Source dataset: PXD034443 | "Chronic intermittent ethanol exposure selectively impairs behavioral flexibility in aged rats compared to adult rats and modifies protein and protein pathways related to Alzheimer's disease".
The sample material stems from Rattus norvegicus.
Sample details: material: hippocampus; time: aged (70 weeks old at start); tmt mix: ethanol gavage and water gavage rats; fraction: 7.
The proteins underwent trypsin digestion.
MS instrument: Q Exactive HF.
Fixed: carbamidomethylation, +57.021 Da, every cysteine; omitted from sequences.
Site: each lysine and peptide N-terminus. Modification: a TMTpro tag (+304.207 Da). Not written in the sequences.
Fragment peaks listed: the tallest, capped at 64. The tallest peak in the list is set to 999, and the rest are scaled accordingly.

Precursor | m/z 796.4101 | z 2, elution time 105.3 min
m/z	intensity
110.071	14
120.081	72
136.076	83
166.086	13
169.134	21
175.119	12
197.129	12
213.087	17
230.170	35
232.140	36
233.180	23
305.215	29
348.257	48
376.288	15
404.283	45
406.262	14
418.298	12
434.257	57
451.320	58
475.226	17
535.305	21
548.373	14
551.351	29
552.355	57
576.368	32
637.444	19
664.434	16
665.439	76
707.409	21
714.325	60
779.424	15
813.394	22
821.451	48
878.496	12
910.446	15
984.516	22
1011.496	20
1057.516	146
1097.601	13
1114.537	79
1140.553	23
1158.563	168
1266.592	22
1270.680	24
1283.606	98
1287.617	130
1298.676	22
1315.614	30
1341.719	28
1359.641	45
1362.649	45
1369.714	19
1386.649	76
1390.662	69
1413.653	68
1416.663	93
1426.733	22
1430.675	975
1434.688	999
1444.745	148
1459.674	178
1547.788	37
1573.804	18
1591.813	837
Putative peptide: TELMVSMGYTR
ID confidence: probable
Modifications: only the fixed ones | Chemical formula: C62[13C]7H115N15[15N]2O21S2 | Monoisotopic mass: 1590.8070 Da | Share of listed intensity explained: 23% | Backbone bonds with an ion: 5 of 10 | Taxon: Rattus norvegicus | Measured neutral mass: 1590.806 Da | Order not fixed by the main ion series: L3-M4, S6-T10
Ions assigned: 1591.813: precursor+; 1057.516: y9+; 136.076: imm. Y; 714.325: y6+; 305.215: tag ion; 813.394: y7+; 535.305: b2+; 779.424: b4+; 406.262: b1+; 175.119: y1+; 878.496: b5+